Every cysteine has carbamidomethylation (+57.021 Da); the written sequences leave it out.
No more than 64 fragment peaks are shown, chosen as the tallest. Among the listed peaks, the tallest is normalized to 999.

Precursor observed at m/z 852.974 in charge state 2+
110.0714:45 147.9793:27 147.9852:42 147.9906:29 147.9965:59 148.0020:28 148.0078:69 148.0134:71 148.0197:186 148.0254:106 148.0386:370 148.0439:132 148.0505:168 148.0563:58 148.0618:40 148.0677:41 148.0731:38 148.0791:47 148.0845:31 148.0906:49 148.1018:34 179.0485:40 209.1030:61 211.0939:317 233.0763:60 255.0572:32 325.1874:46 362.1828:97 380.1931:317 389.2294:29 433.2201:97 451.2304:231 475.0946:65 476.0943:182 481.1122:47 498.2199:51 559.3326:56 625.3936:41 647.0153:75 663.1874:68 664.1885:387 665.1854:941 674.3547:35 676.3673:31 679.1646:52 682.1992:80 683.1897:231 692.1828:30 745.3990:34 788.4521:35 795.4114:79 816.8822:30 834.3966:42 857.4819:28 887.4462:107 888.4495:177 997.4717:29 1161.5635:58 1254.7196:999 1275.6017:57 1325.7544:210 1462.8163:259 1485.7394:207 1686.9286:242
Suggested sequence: ELHAPLTVVADGLFSK(+8.01) (0.99)
PTMs: a heavy SILAC label on K16 | Chemical formula: C72[13C]6H125N17[15N]2O23 | Intensity explained: 31% | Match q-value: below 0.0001 | Protein: Squalene monooxygenase (SQLE, Q14534) | Taxon: Homo sapiens | Measured neutral mass: 1703.933 Da | Order not fixed by the main ion series: P5-V9, G12-L13, F14-K16
Fragment assignments: [(1254.7196, "y_12"), (380.1931, "b_3"), (1462.8163, "y_14"), (451.2304, "b_4"), (1325.7544, "y_13"), (362.1828, "b_3-H2O"), (433.2201, "b_4-H2O"), (559.3326, "y_5"), (110.0714, "immonium H"), (674.3547, "y_6"), (788.4521, "y_15++"), (745.3990, "y_7"), (389.2294, "y_3")]

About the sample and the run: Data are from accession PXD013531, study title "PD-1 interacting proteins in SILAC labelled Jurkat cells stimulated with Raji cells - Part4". The specimen is from Homo sapiens. The sample: strain: Jurkat T cells with heavy-labelled Raji B cells; material: PD-1-OST affinity-purified complexes from cell lysate; extract: Strep-Tactin affinity purification. Protease: trypsin. Instrument = Orbitrap Fusion Lumos. These are deconvoluted peaks, so an ion of higher charge, the precursor included, can appear at its 1+ m/z.